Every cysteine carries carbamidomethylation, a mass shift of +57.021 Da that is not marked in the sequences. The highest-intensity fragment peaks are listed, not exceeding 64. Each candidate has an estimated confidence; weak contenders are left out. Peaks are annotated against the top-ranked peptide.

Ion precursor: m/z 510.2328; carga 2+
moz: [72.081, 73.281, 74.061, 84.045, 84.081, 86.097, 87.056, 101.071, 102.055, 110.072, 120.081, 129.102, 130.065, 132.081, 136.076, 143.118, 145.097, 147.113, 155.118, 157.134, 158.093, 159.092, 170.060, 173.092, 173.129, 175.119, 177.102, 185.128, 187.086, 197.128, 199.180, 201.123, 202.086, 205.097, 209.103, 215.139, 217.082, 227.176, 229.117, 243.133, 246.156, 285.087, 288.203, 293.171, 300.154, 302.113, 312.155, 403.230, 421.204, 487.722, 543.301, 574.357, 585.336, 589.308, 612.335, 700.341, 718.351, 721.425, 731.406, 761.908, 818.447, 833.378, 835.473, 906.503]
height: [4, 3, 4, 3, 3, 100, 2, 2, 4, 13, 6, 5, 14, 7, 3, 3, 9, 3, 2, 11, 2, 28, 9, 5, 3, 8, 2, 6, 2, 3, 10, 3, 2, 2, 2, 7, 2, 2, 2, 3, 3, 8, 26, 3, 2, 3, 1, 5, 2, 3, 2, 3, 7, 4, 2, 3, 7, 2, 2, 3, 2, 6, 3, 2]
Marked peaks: 84.045 -> imm E-H2O, 86.097 -> imm L/I, 102.055 -> imm E, 158.093 -> y1-NH3, 159.092 -> imm W, 175.119 -> y1, 201.123 -> int. DL-CO, 229.117 -> int. DL, 288.203 -> y2, 302.113 -> b2, 403.230 -> y3, 589.308 -> y4, 700.341 -> y5-H2O, 718.351 -> y5, 833.378 -> y6
Matches:
1. WDEWDLR (prob. 99%)
Modifications: none; Chemical formula: C47H62N12O14; Monoisotopic mass: 1018.4508 Da; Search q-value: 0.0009; Taxon: Nematostella vectensis; Specificity: one end was not made by the enzyme; Order taken from the database: none

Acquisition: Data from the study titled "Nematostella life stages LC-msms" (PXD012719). The sample under study is from Nematostella vectensis. The peptides come from proteins digested with trypsin. Tandem mass spectra were obtained on Q Exactive by means of HCD fragmentation.